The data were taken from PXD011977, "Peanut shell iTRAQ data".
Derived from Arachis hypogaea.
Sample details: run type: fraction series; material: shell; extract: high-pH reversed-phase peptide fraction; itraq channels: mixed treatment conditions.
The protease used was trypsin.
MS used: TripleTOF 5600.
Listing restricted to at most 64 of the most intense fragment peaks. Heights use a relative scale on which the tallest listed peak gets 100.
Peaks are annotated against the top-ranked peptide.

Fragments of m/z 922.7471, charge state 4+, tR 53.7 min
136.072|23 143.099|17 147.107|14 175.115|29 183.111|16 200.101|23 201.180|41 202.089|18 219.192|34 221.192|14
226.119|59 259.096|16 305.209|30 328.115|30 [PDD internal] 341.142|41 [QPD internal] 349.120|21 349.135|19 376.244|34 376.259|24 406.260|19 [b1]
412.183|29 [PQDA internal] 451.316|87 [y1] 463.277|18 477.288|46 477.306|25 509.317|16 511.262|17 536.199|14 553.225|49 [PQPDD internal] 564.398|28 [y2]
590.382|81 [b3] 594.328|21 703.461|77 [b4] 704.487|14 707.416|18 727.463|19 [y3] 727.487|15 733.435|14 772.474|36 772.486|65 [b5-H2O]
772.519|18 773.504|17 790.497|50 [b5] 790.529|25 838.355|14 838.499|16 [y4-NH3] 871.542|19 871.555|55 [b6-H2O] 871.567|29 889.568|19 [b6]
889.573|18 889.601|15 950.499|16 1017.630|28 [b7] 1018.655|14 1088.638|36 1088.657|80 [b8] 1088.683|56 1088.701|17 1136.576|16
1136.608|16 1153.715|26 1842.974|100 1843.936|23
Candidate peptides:
#1 [+304.2054]-TALLSVQALLSAPQPDDPQDAVVAQQYLK[+304.2054] (prob. 90%)
Modifications: an iTRAQ 8-plex tag on the N-terminus and an iTRAQ 8-plex tag on K29; Precursor error: -20.4 ppm; Explained intensity: 40%; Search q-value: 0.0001; Precursor neutral mass: 3686.959 Da; Residues the ladder does not order: A2-L3, L9-Q26